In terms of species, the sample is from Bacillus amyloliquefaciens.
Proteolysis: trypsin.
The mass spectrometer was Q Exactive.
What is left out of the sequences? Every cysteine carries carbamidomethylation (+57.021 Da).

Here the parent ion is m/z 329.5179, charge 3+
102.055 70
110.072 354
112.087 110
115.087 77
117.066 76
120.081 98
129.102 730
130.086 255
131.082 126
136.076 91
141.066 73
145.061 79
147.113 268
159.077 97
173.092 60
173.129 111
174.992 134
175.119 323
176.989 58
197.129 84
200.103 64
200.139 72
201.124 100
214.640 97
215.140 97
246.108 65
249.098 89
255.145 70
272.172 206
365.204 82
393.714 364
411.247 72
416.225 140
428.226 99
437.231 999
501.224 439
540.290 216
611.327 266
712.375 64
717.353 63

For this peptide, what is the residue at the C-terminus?
R (arginine).

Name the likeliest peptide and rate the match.
LSGTAERPR, confident, 99%

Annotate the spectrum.
y1 175.119, y2 272.172, y3^2 214.640, y6^2 365.204, y7^2 393.714, y8^2 437.231, b2 201.124, y2-NH3 255.145, y3-NH3 411.247, y4-NH3 540.290, y5-NH3 611.327, y6-NH3 712.375, y8-H2O^2 428.226, a2 173.129, SG-CO internal 117.066, GT-CO internal 131.082, GT-H2O internal 141.066, SG internal 145.061, GT internal 159.077, TA internal 173.092, SGT internal 246.108, immonium E 102.055, immonium R-NH3 112.087

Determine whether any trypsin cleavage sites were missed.
It has none.

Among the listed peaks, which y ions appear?
y1, y2, y3, y6, y7 and y8.

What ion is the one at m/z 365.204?
At m/z 365.204: y6^2, corresponding to the last 6 residues (TAERPR), charge 2+.

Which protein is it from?
Large ribosomal subunit protein uL18 (rplR, F5HRK0), residues 22 to 30.